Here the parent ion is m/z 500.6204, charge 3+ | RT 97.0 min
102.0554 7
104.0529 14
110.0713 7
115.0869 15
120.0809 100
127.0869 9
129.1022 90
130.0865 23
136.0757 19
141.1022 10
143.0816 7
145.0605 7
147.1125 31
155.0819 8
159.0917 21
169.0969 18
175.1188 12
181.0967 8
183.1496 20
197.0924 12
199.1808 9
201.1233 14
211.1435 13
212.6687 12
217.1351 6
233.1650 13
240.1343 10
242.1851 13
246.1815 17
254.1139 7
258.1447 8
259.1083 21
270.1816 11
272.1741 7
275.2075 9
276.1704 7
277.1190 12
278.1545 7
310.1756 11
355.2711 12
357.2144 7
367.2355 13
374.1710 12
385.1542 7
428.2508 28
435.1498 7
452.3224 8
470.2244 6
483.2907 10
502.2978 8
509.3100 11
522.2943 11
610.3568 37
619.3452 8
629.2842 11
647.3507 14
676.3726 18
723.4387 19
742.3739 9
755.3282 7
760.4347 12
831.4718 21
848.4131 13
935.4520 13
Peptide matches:
1. LKIPLSGDGPFEVK [0.99]
Elemental formula: C70H114N16O20
Error: -0.1 ppm
Bonds covered: 10 of 13
Order not fixed by the main ion series: L1-K2, G7-D8, F11-E12
Annotation:
147.11,y1
246.18,y2
522.29,y4
619.35,y5
310.18,y5^2
676.37,y6
848.41,y8
935.45,y9
242.19,b2
355.27,b3
452.32,b4
129.10,y1-H2O
130.09,y1-NH3
357.21,y3-H2O
240.13,LSG-H2O internal
258.14,LSG internal
374.17,PFE internal
470.22,PLSGD internal
102.06,imm(E)
120.08,imm(F)

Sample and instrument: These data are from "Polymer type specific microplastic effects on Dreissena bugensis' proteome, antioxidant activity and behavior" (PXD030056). The sample was prepared from Dreissena rostriformis bugensis. The enzyme used for digestion was trypsin. Recorded on Q Exactive HF-X.